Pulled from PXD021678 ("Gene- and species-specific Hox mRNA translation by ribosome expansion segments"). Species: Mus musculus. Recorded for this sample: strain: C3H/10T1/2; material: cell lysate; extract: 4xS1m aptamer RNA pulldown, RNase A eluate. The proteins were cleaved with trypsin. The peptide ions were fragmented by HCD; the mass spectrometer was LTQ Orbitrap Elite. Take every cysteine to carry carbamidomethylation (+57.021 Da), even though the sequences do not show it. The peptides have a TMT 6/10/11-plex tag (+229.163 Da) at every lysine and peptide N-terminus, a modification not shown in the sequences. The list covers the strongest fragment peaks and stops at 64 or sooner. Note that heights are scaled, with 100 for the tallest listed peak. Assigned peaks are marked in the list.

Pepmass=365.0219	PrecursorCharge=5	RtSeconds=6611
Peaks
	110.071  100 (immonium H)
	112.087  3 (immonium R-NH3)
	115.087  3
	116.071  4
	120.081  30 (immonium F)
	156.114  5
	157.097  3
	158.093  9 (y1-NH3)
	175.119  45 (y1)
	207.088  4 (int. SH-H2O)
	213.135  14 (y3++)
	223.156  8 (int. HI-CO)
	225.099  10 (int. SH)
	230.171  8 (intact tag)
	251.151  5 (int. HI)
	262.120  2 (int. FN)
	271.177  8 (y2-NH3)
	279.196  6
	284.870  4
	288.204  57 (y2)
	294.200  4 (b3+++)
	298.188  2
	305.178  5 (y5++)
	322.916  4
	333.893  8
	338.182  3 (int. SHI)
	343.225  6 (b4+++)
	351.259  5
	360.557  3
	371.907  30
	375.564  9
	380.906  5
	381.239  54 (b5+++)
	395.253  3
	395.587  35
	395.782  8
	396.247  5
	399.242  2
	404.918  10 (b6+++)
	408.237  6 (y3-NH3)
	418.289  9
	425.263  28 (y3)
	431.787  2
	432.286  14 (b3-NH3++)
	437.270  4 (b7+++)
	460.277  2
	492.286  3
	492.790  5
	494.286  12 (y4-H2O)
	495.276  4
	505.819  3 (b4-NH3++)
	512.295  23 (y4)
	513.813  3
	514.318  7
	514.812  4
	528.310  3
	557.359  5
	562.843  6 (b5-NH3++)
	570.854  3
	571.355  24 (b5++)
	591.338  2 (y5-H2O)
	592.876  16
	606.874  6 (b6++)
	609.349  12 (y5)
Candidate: KRHFNAPSHIR, 99%
Modifications: only the fixed ones | Elemental formula: C76[13C]8H135N25[15N]2O18 | Intensity explained: 72% | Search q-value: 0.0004 | Order not fixed by the main ion series: K1-H3